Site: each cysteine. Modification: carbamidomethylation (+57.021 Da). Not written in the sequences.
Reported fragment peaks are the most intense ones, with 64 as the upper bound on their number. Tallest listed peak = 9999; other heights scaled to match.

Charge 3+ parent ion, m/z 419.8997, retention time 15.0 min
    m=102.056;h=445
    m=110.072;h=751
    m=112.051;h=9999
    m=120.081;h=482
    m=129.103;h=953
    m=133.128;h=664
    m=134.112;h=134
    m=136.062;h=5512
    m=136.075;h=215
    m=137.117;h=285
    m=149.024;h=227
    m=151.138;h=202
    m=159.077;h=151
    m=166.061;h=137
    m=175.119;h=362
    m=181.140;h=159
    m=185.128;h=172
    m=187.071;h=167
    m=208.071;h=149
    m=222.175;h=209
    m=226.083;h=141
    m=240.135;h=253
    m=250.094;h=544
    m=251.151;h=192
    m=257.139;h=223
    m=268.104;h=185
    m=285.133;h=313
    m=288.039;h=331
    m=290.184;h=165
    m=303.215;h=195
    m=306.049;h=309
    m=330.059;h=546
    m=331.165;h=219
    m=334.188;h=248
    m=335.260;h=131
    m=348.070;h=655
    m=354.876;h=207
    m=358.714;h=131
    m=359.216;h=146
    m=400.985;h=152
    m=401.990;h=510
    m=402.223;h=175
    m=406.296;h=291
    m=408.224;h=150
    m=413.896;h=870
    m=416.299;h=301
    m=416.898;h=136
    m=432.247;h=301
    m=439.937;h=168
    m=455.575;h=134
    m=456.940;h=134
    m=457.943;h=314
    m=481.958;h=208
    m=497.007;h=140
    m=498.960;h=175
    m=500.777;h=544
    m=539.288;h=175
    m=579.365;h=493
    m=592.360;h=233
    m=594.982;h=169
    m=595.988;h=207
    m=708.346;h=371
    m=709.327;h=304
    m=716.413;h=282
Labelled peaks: a1 at 102.06; immonium H at 110.07; immonium F at 120.08; immonium Y at 136.08; y1 at 175.12; b2-18 at 240.14; y4^2 at 290.18; y2 at 303.22; b5-18^2 at 331.17; y7^3 at 334.19; y5^2 at 358.71; p-18^3 at 413.90; y3 at 416.30; y6^2 at 432.25; y7^2 at 500.78; y4 at 579.37; y5 at 716.41
Proposed sequence: EKHFHYLKR, 99%
PTMs: none
Monoisotopic mass: 1256.6778 Da
Matched intensity: 19%
Bonds covered: 7 of 8
Protein's organism: Homo sapiens
Measured neutral mass: 1256.677 Da

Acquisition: Sampled organism(s): Homo sapiens. Experimental condition: extract: whole proteome; method: triplex SILAC (light/medium/heavy), basic reversed-phase fractionation, Q Exactive; silac mix: light DMSO, medium lenalidomide 1 uM, heavy lenalidomide 10 uM; fraction: 03. The proteins were cleaved with trypsin. MS/MS fragmentation: HCD.